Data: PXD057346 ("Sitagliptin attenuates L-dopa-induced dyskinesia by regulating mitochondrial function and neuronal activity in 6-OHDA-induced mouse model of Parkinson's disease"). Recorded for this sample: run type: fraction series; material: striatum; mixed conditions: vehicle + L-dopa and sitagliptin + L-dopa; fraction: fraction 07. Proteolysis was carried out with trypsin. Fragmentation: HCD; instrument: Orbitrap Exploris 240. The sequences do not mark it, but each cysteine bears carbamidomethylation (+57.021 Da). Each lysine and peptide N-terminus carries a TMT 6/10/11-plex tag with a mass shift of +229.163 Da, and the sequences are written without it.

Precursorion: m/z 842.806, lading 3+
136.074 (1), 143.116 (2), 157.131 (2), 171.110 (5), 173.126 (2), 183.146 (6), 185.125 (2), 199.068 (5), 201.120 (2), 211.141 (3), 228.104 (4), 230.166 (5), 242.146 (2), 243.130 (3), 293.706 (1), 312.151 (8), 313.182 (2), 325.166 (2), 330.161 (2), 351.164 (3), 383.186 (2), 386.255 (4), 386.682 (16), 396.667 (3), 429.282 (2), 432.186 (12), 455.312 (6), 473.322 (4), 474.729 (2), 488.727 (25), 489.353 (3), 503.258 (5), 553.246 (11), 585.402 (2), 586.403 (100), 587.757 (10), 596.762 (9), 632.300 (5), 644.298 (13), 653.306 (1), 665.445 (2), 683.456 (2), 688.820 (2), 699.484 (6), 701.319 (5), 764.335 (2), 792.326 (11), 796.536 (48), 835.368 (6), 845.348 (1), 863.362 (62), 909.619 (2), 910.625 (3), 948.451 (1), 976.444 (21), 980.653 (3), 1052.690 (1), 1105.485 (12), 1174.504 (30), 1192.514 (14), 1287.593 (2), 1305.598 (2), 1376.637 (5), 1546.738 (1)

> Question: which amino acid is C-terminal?
L/I, that is, leucine or isoleucine.

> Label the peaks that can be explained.
489.35: y2 | 586.40: y3 | 293.71: y3^2 | 699.48: y4 | 796.54: y5 | 909.62: y6 | 455.31: y6^2 | 980.65: y7 | 503.26: b3 | 632.30: b4 | 792.33: b5 | 863.36: b6 | 976.44: b7 | 1105.49: b8 | 1192.51: b9 | 1305.60: b10 | 1376.64: b11 | 1546.74: b13 | 845.35: b6-18 | 1174.50: b9-18 | 1287.59: b10-18 | 764.34: a5 | 835.37: a6 | 948.45: a7 | 143.12: int(AV-28) | 157.13: int(AI-28) | 171.11: int(AV) | 173.13: int(SI-28) | 183.15: int(IP-28) | 185.13: int(AI) | 201.12: int(SI) | 211.14: int(IP) | 242.15: int(AVA) | 243.13: int(IE) | 312.15: int(IES-18) | 313.18: int(AVAA) | 330.16: int(IES) | 665.45: int(PIPK) | 230.17: cleaved tag

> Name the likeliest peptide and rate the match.
GTDECAIESIAVAAIPIPKL, near certain

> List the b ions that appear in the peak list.
b3, b4, b5, b6, b7, b8, b9, b10, b11 and b13.

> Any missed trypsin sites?
Missed cleavages: 1; C-terminal to K19.

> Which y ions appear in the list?
y2, y3, y4, y5, y6 and y7.